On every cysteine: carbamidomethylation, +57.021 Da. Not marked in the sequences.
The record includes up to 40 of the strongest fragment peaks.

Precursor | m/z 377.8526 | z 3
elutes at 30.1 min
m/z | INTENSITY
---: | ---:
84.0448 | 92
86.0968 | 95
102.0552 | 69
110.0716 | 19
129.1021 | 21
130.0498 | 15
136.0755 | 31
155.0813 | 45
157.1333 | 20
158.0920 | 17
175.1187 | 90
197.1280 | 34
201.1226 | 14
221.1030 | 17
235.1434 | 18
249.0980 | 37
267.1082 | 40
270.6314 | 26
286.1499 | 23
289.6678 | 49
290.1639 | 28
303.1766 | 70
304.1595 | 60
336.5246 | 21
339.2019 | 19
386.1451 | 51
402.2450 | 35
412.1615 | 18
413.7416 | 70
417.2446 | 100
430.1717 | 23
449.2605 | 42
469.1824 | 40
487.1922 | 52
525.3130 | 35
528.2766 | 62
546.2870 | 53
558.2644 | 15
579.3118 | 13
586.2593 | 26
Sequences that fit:
1. EHYGVELER: very high, 99%
Modifications: none
Backbone bonds with an ion: 7 of 8
Protein's organism: Amycolatopsis mediterranei
Neutral mass: 1130.536 Da
Labelled peaks:
imm E-H2O	84.0448
imm L/I	86.0968
a_1	102.0552
imm H	110.0716
imm Y	136.0755
y_1-NH3	158.0920
y_1	175.1187
b_2-H2O	249.0980
b_2	267.1082
y_2-H2O	286.1499
y_2	304.1595
b_3-H2O	412.1615
y_3	417.2446
b_3	430.1717
b_4-H2O	469.1824
b_4	487.1922
y_4-H2O	528.2766
y_4	546.2870
a_5	558.2644
b_5	586.2593

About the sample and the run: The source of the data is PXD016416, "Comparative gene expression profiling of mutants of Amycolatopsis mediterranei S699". Source organism: Amycolatopsis mediterranei S699. Digested with trypsin. Acquisition was done on Q Exactive.